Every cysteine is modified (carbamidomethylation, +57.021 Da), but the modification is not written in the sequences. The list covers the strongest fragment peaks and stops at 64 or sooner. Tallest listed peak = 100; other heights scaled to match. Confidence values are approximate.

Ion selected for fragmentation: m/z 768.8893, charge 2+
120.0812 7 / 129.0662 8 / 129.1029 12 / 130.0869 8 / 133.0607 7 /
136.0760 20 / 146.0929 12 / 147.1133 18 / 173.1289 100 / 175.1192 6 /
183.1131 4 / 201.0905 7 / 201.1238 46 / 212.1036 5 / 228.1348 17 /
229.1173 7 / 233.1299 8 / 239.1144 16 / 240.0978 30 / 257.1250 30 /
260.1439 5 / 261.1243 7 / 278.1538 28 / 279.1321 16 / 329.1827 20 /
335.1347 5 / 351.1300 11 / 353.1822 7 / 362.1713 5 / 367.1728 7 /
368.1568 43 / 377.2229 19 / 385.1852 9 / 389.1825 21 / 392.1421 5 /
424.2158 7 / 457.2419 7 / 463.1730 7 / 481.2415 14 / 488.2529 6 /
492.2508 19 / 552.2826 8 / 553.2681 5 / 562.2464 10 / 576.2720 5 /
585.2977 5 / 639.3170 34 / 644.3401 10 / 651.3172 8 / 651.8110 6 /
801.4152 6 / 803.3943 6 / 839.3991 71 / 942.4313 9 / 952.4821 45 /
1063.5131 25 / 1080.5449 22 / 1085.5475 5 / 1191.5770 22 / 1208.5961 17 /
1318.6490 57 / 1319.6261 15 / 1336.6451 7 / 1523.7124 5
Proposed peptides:
1. TVQQQLAEFDVMK [0.99]
PTMs: none | Molecular formula: C67H109N17O22S | Theoretical neutral mass: 1535.7654 Da | Precursor mass error: -0.9 ppm | Cleavages seen: 10 of 12 | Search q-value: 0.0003 | Protein match: Kinesin-like protein (SMACR_04781, A0A8S9A8R2) | Taxon: Sordaria macrospora | Neutral mass: 1535.764 Da | Residues whose order the peaks leave open: T1-V2, A7-E8
Ion assignments:
120.0812 7 (immonium F) / 129.0662 8 (n/a) / 129.1029 12 (y1-H2O) / 130.0869 8 (y1-NH3) / 133.0607 7 (n/a) /
136.0760 20 (n/a) / 146.0929 12 (n/a) / 147.1133 18 (y1) / 173.1289 100 (a2) / 175.1192 6 (n/a) /
183.1131 4 (b2-H2O) / 201.0905 7 (n/a) / 201.1238 46 (b2) / 212.1036 5 (n/a) / 228.1348 17 (int(VQ)) /
229.1173 7 (n/a) / 233.1299 8 (n/a) / 239.1144 16 (n/a) / 240.0978 30 (n/a) / 257.1250 30 (int(QQ)) /
260.1439 5 (y2-H2O) / 261.1243 7 (y2-NH3) / 278.1538 28 (y2) / 279.1321 16 (n/a) / 329.1827 20 (b3) /
335.1347 5 (n/a) / 351.1300 11 (n/a) / 353.1822 7 (n/a) / 362.1713 5 (int(FDV)) / 367.1728 7 (n/a) /
368.1568 43 (n/a) / 377.2229 19 (y3) / 385.1852 9 (int(QQQ)) / 389.1825 21 (n/a) / 392.1421 5 (n/a) /
424.2158 7 (n/a) / 457.2419 7 (b4) / 463.1730 7 (n/a) / 481.2415 14 (n/a) / 488.2529 6 (n/a) /
492.2508 19 (y4) / 552.2826 8 (n/a) / 553.2681 5 (n/a) / 562.2464 10 (n/a) / 576.2720 5 (n/a) /
585.2977 5 (b5) / 639.3170 34 (y5) / 644.3401 10 (n/a) / 651.3172 8 (n/a) / 651.8110 6 (n/a) /
801.4152 6 (n/a) / 803.3943 6 (n/a) / 839.3991 71 (y7) / 942.4313 9 (n/a) / 952.4821 45 (y8) /
1063.5131 25 (y9-NH3) / 1080.5449 22 (y9) / 1085.5475 5 (n/a) / 1191.5770 22 (y10-NH3) / 1208.5961 17 (y10) /
1318.6490 57 (y11-H2O) / 1319.6261 15 (y11-NH3) / 1336.6451 7 (n/a) / 1523.7124 5 (n/a)

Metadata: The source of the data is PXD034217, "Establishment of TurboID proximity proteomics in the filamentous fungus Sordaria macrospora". Species of origin: Sordaria macrospora. Experimental condition: material: mycelium; medium: Sordaria Westergaard's medium with 50 nM biotin and 40 mg/L arginine; time: 4 days growth; treatment: biotin boost 10 µM, 30 min; extract: biotin affinity purification (Strep-Tactin). The digesting enzyme was trypsin. Spectra were acquired on Q Exactive HF. Processing: isotope clusters collapsed and converted to charge 1; other peaks left as measured.